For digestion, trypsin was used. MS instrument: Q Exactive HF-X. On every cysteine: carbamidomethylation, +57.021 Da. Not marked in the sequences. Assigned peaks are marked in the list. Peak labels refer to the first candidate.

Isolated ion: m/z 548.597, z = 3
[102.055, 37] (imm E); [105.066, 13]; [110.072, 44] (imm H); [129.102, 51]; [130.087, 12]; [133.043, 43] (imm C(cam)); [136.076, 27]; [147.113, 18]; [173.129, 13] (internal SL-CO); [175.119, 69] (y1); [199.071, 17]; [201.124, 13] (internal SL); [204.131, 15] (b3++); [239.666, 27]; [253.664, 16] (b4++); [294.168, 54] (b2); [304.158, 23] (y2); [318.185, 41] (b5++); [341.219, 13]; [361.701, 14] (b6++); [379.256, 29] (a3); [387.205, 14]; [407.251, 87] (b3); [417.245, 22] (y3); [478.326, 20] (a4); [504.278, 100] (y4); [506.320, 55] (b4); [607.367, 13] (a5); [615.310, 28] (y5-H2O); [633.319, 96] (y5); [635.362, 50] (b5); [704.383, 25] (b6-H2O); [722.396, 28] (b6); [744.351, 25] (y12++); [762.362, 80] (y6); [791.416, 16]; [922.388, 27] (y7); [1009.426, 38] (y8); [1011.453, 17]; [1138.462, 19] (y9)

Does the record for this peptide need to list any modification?
None to report.

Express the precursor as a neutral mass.
Computed: 1642.769 Da. Method: (m/z − 1.00728) × 3.

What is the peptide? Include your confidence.
RHIVESCEESLER (99%)

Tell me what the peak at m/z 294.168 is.
The peak at m/z 294.168 is the ion b2, which here means the first 2 residues (RH), charge 1+.